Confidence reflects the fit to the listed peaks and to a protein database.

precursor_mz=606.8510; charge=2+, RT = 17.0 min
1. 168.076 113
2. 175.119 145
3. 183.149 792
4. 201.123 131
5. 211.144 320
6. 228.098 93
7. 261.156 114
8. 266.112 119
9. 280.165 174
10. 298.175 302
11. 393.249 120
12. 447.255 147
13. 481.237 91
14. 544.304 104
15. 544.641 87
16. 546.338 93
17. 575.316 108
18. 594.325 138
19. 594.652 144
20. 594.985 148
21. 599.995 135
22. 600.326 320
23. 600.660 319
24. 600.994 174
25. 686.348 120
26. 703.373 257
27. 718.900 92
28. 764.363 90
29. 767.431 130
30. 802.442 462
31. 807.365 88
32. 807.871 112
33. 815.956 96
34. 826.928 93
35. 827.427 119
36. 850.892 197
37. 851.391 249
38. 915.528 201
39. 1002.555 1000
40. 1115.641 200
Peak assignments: 447.26 -> y4 | 575.32 -> y5 +Q | 703.37 -> y6 +Q | 802.44 -> y7 +V | 915.53 -> y8 +I | 1002.56 -> y9 +S | 1115.64 -> y10 +L | 211.14 -> b2 +PL | 298.18 -> b3 +S | 686.35 -> y6-NH3 | 280.17 -> b3-H2O | 393.25 -> b4-H2O | 183.15 -> a2 | 201.12 -> internal-LS
Leading candidate: PLSIVQQTAQK, 99%
Modifications: none
Formula: C53H93N15O17
Calculated mass: 1211.6874 Da
Explained intensity: 55%
Bonds covered: 7 of 10
Neutral mass: 1211.687 Da
Residues the ladder does not order: T8-K11

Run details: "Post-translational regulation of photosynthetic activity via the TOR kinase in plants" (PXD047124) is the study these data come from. Species: Nicotiana benthamiana. For digestion, trypsin was used. Recorded with HCD fragmentation (instrument: Q Exactive).